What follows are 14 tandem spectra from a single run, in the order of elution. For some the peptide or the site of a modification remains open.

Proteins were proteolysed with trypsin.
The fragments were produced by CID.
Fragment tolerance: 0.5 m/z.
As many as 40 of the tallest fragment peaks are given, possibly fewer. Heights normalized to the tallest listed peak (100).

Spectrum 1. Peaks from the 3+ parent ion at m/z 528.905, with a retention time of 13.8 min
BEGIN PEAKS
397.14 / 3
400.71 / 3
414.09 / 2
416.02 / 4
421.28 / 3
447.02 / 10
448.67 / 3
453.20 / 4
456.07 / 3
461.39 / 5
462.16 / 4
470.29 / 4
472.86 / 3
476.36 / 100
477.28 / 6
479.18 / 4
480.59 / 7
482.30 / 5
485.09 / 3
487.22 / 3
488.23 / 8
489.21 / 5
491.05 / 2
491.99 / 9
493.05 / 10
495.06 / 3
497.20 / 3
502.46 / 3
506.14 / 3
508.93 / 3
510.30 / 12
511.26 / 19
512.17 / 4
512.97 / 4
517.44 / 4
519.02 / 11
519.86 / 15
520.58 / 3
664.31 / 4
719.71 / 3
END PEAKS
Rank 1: NHQPMGQQNSGMQK
Confidence in the match: 90%
Lower-ranked matches: none in contention
Mods: none
Residues the ladder does not order: N1-Q8, N9-K14
Peak labels:
  664.31 y6

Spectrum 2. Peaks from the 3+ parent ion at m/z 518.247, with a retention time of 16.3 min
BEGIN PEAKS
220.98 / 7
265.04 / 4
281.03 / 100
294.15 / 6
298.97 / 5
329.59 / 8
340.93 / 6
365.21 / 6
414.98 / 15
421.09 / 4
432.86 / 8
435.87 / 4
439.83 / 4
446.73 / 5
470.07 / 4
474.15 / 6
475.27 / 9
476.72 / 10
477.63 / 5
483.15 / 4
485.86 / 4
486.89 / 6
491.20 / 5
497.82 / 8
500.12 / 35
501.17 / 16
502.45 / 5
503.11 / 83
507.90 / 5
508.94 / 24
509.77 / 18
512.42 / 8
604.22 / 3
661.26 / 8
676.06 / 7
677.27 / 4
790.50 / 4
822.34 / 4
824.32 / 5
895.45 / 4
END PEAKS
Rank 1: HAQHIAAYGEGNER
Confidence in the match: 90%
Lower-ranked matches: none in contention
Mods: none
Residues the ladder does not order: H1-H4, I5-A6, E10-R14
Peak labels:
  365.21 b7++
  446.73 b8++
  474.15 b4
  475.27 y4 or b9++
  604.22 y5
  661.26 y6
  824.32 y7
  895.45 y8

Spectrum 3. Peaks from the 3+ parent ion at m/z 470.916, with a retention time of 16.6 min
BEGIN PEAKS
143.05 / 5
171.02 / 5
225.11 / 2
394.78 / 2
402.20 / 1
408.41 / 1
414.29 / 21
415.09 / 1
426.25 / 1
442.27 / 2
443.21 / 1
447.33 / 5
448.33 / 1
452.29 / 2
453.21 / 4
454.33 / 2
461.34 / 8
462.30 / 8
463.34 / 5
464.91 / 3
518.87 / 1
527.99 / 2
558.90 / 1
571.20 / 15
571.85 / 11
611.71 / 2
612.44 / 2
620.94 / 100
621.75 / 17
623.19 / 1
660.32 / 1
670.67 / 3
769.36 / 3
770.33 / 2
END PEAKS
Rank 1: AVVSEHKEELNR
Confidence in the match: 99%
Lower-ranked matches: none in contention
Mods: none
Residues the ladder does not order: S4-H6, K7-R12
Peak labels:
  143.05 a2
  171.02 b2
  394.78 y6++
  414.29 y10+++
  447.33 y11+++
  571.20 y9++
  620.94 y10++
  670.67 y11++

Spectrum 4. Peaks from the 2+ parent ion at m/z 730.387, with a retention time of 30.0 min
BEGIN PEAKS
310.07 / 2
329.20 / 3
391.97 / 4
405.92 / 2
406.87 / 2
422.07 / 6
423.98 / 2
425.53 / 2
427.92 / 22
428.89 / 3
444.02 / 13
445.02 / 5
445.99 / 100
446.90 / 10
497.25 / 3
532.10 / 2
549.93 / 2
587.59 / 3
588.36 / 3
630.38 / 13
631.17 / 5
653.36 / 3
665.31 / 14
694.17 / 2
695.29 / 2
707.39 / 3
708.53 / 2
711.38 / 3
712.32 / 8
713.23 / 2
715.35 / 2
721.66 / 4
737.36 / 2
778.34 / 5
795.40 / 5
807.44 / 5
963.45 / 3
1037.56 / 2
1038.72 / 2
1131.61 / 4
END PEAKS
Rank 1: AEPVANAAAPAPAPGR
Confidence in the match: 90%
Lower-ranked matches: none in contention
Mods: none
Residues the ladder does not order: A1-E2, P3-A7, P10-A11, P12-A13, P14-R16
Peak labels:
  329.20 y3
  497.25 y5
  630.38 y14++
  653.36 b7
  665.31 y7
  707.39 b8-NH3
  778.34 b9-NH3
  795.40 b9
  807.44 y9
  963.45 b11
  1131.61 b13

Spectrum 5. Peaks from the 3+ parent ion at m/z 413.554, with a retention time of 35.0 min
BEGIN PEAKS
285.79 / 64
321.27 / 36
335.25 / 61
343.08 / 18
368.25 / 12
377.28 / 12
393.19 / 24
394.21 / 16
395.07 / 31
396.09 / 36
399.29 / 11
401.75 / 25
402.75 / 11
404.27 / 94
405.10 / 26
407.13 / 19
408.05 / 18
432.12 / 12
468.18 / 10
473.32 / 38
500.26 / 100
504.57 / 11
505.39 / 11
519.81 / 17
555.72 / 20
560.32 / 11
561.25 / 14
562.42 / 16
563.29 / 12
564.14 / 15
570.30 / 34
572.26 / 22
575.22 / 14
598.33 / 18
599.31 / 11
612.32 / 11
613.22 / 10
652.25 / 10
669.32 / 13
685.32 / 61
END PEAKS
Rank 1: DGNVVLAPSNPR
Confidence in the match: 90%
Lower-ranked matches: none in contention
Mods: none
Residues the ladder does not order: G2-L6, S9-R12
Peak labels:
  285.79 y5++
  321.27 y6++
  335.25 b7++
  368.25 y3-H2O or b4-H2O
  473.32 y4
  562.42 y11++
  570.30 y5
  598.33 b6
  669.32 b7

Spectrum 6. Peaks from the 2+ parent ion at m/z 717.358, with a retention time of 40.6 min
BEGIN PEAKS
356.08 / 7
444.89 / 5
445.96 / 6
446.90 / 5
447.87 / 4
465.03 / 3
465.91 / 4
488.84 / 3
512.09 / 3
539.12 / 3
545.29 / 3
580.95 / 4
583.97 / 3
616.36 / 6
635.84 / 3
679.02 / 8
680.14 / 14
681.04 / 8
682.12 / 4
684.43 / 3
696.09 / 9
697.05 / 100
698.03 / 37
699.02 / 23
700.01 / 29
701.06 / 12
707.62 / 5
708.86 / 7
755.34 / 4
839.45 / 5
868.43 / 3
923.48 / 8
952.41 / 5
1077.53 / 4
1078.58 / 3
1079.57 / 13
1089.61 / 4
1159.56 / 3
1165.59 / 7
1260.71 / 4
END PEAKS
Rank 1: AMAAHLEELGYTK
Confidence in the match: 90%
Lower-ranked matches: none in contention
Mods: none
Residues the ladder does not order: A1-M2, E7-K13
Peak labels:
  545.29 y9++
  580.95 y10++
  616.36 y11++
  839.45 y7
  952.41 y8
  1089.61 y9

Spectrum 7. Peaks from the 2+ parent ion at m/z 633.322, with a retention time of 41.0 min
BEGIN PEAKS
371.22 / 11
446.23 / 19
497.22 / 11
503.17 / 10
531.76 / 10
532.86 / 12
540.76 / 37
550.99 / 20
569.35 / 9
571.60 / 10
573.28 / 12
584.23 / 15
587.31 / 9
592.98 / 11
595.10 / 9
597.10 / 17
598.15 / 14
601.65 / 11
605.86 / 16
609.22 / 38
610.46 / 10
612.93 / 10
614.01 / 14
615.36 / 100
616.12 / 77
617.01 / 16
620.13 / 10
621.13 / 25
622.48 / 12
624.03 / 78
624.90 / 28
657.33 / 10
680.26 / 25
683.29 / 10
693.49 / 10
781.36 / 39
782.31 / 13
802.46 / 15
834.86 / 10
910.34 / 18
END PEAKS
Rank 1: ELLETAYNNAK
Confidence in the match: 99%
Lower-ranked matches: none in contention
Mods: none
Residues the ladder does not order: E1-L3, N8-K11
Peak labels:
  446.23 y4
  609.22 y5
  624.03 precursor-H2O++
  657.33 b6
  680.26 y6
  781.36 y7
  782.31 y7 isotope
  910.34 y8

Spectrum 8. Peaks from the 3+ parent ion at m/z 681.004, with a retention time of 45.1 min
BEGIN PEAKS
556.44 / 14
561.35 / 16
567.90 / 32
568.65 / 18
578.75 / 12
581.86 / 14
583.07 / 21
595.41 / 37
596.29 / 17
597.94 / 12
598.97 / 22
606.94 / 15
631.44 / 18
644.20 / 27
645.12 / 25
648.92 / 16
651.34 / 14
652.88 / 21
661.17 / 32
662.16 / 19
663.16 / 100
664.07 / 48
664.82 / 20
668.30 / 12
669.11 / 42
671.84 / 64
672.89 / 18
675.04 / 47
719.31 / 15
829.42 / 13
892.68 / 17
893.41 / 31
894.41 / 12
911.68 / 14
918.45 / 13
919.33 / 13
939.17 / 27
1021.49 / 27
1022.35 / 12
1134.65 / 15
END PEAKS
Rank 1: EQGHSVVLSDADSTFHAIK
Confidence in the match: 90%
Lower-ranked matches: none in contention
Mods: none
Residues the ladder does not order: E1-Q2, G3-V7, L8-A11, D12-S13, T14-K19
Peak labels:
  595.41 y17+++
  652.88 y12++
  663.16 b13++
  675.04 precursor-H2O+++
  719.31 b7-H2O
  892.68 y17++
  918.45 y8
  939.17 b18-H2O++

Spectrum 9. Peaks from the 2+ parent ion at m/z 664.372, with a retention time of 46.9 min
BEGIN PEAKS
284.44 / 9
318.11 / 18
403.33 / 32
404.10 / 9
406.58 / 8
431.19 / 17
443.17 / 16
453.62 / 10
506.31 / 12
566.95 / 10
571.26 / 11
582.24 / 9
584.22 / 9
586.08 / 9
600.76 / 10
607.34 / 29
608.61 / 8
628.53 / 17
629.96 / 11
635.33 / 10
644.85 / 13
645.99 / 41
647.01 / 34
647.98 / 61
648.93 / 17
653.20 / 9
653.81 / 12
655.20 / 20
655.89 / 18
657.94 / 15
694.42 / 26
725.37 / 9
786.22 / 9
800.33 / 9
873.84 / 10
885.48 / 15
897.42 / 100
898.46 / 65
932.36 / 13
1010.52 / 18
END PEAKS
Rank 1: FGLLPTQQPAQK
Confidence in the match: 90%
Lower-ranked matches: none in contention
Mods: none
Residues the ladder does not order: F1-L3, T6-Q7, P9-K12
Peak labels:
  318.11 b3
  431.19 b4
  443.17 y4
  571.26 y5
  655.20 precursor-H2O++
  800.33 y7
  885.48 b8
  897.42 y8
  898.46 y8 isotope
  1010.52 y9

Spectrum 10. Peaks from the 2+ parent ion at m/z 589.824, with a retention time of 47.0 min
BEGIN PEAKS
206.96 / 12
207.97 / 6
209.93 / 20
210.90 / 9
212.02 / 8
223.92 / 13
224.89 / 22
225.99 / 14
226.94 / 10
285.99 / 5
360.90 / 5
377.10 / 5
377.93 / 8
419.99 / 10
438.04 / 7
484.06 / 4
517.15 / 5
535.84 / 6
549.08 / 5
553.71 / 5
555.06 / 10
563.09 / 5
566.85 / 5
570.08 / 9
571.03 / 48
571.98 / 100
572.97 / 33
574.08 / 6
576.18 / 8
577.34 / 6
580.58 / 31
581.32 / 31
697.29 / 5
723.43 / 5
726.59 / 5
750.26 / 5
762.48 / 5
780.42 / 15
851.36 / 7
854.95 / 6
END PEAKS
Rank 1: LGDLGTYVVNK
Confidence in the match: 90%
Lower-ranked matches: none in contention
Mods: none
Residues the ladder does not order: L1-D3, T6-K11
Peak labels:
  285.99 b3
  580.58 precursor-H2O++
  723.43 y6
  762.48 y7-H2O
  780.42 y7

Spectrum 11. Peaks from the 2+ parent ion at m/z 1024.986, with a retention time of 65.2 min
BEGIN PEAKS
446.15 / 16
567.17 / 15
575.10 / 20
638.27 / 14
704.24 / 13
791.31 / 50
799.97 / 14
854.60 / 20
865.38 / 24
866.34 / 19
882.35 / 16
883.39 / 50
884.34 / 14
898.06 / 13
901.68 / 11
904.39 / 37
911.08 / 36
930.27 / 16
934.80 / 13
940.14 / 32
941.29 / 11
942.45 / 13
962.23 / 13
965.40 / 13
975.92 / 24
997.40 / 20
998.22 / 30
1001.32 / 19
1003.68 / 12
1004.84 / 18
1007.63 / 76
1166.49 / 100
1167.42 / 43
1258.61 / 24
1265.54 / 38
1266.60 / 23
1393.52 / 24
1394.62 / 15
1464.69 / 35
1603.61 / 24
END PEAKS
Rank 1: EVLNEAQVFDLSEESPDK
Confidence in the match: 99%
Lower-ranked matches: none in contention
Mods: none
Residues the ladder does not order: E1-V2, N4-E5, F9-D10, S15-K18
Peak labels:
  446.15 y4
  567.17 b5-H2O
  575.10 y5
  638.27 b6-H2O
  704.24 y6
  791.31 y7
  854.60 y15++
  865.38 b8-H2O
  883.39 b8
  884.34 b8 isotope
  904.39 y8
  911.08 y16++
  1001.32 y9-H2O
  1166.49 y10
  1167.42 y10 isotope
  1258.61 b11
  1265.54 y11
  1266.60 y11 isotope
  1393.52 y12
  1394.62 y12 isotope
  1464.69 y13
  1603.61 b14

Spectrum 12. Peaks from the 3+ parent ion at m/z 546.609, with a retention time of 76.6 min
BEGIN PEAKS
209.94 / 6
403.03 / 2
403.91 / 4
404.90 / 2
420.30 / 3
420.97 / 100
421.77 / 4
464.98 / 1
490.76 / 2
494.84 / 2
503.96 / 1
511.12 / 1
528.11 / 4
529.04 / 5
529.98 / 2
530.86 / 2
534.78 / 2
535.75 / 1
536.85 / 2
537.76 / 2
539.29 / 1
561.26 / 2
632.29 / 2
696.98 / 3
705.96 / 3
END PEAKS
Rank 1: NITDTINSFASDALR
Confidence in the match: 90%
Lower-ranked matches: none in contention
Mods: none
Residues the ladder does not order: N1-I2, T3-F9, A10-R15
Peak labels:
  420.97 b8-H2O++
  494.84 b9-H2O++
  632.29 y6
  696.98 y13-H2O++
  705.96 y13++

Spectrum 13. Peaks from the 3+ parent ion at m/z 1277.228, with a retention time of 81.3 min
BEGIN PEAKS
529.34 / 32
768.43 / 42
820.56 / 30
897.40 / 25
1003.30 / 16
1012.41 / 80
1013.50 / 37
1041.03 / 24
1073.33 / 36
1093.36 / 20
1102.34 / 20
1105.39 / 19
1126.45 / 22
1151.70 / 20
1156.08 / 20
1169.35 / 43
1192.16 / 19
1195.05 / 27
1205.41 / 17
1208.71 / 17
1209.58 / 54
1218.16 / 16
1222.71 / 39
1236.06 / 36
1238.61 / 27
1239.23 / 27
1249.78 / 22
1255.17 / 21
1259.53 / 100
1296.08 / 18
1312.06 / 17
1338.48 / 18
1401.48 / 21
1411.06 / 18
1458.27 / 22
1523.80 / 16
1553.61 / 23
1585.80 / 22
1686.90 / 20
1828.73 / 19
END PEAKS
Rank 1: VPEPWAGADGEVAEEEDEYEDEEELDEPAAAALVR
Confidence in the match: 60%
Lower-ranked matches: none in contention
Peak labels:
  529.34 y5
  768.43 y8
  897.40 y9
  1012.41 y10
  1013.50 y10 isotope
  1102.34 b20++
  1208.71 b12
  1312.06 y23++
  1458.27 b26-H2O++
  1686.90 b31++
  1828.73 b34++

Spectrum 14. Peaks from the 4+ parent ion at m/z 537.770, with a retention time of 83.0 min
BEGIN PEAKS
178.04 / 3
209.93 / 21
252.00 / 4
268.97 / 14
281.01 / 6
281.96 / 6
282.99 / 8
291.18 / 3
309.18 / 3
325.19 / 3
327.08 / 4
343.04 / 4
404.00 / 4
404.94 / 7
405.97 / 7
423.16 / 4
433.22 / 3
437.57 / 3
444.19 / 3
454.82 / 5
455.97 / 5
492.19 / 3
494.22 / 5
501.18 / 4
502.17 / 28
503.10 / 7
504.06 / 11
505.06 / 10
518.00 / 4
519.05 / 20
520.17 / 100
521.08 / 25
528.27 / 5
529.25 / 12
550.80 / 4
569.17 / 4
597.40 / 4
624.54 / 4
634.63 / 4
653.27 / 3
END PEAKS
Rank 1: LDISTLEEFIHENYTAPR
Confidence in the match: 90%
Lower-ranked matches: none in contention
Mods: none
Residues the ladder does not order: L1-F9, I10-Y14, T15-R18
Peak labels:
  444.19 y4
  550.80 y9++